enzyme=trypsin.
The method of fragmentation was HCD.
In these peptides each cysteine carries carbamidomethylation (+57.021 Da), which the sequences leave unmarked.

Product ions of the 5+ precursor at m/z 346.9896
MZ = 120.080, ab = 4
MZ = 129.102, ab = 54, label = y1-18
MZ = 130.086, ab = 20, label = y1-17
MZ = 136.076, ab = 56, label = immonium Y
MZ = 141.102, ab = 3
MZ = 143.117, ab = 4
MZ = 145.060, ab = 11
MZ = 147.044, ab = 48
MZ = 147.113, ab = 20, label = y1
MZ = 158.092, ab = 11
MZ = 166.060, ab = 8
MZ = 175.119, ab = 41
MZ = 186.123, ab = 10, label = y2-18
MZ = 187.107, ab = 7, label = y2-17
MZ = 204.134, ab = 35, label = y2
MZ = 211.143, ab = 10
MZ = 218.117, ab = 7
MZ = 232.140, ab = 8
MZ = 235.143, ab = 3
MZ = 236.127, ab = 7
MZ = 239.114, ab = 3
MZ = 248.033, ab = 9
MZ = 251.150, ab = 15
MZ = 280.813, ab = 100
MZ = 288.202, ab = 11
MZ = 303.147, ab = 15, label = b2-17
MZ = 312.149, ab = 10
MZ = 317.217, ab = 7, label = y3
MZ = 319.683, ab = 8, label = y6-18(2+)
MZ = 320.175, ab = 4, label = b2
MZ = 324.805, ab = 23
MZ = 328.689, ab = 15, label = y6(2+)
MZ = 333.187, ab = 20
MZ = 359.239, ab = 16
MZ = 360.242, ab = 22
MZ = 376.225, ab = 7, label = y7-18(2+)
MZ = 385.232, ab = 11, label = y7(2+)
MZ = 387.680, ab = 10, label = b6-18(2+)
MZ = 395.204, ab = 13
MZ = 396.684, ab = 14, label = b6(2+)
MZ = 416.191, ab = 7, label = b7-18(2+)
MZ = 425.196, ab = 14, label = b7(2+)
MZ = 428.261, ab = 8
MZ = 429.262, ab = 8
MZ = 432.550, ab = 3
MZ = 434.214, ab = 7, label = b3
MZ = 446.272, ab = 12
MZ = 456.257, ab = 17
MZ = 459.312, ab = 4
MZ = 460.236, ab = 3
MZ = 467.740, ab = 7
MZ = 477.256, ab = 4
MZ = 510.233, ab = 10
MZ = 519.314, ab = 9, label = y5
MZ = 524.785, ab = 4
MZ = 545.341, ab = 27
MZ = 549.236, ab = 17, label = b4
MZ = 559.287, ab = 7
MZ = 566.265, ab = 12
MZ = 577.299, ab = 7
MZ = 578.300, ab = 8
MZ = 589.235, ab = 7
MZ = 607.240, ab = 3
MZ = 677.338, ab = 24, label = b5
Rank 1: YRNDKN[+0.9840]GIIHTTIGK
Certainty: 98%
Alternatives: nothing close
Mods: deamidation on N6
Residues whose order the peaks leave open: Y1-R2